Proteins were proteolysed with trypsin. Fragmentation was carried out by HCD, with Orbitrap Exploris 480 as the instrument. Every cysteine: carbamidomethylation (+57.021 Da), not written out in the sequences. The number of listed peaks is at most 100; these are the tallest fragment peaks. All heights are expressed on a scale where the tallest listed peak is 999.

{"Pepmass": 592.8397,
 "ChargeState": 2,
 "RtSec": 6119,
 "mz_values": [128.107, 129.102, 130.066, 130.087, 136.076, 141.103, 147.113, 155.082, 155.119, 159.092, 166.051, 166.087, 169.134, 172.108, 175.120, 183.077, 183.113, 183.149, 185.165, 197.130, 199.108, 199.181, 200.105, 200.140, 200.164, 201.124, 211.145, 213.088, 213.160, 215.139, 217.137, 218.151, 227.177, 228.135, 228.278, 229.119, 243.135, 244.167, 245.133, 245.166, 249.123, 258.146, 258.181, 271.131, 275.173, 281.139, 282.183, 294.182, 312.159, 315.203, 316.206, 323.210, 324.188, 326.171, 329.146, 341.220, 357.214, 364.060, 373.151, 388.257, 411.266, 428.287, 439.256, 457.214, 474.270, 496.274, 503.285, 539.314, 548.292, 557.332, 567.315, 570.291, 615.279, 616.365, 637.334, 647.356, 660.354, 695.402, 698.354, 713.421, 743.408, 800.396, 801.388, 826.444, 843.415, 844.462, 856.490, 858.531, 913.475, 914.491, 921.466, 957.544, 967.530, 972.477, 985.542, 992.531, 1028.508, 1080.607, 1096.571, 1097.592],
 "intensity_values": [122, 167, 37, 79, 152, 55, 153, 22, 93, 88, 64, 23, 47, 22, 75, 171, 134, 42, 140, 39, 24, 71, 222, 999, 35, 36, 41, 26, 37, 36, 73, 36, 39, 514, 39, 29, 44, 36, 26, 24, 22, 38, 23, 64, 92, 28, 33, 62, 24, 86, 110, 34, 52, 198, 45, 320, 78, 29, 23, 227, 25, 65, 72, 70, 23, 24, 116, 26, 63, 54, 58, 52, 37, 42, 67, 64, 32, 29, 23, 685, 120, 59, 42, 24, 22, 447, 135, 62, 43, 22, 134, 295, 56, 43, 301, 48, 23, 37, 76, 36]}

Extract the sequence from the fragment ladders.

The neutral mass calculated from the precursor m/z 592.8397 and charge 2+ is 1183.665 Da.

y series, reading in from the C-terminus, initial value water plus a proton (19.018):
y1 147.113: +128.095 = K
y2 218.151: +71.038 = A
y3 275.173: +57.022 = G
y4 388.257: +113.084 = L/I
y5 503.285: +115.028 = D
y6 616.365: +113.080 = L/I
y7 713.421: +97.056 = P
y8 844.462: +131.041 = M
y9 957.544: +113.082 = L/I
From the last y ion up to MH+: 227.13 = a mass that would fit A + R, or L/I + N, or Q + V

With a proton (1.007) as the starting point, the b ladder from the N-terminus reads:
b2 228.135: +227.128 = a mass that would fit A + R, or L/I + N, or Q + V
b3 341.220: +113.085 = L/I
b(n) 967.530: +626.310 = a gap of unknown composition
Going from the last b ion to the whole peptide (MH+ minus water): 199.13 = a mass that would fit A + K

Sequence with mass gaps: [gap 227.128]LMPLDLGAK. I and L are not distinguished.

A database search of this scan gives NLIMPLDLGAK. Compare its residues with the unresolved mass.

Gap 227.128 -> NL (227.127)
Its calculated mass is 1183.663 Da, and the precursor gives 1183.665.

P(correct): 99%
Fragment ions: 129.102 -> y1-18, 130.087 -> y1-17, 147.113 -> y1, 183.149 -> internal PL-28, 199.181 -> internal LI-28, 200.140 -> a2, 201.124 -> y2-17, 211.145 -> internal PL, 217.137 -> internal IM-28, 218.151 -> y2, 227.177 -> internal LI, 228.135 -> b2, 229.119 -> internal LD, 245.133 -> internal IM, 258.146 -> y3-17, 275.173 -> y3, 323.210 -> b3-18, 326.171 -> internal PLD, 341.220 -> b3, 357.214 -> y7(2+), 388.257 -> y4, 439.256 -> internal PLDL, 457.214 -> internal MPLD, 496.274 -> internal PLDLG, 503.285 -> y5, 567.315 -> internal PLDLGA, 616.365 -> y6, 713.421 -> y7, 826.444 -> y8-18, 844.462 -> y8, 957.544 -> y9, 967.530 -> b9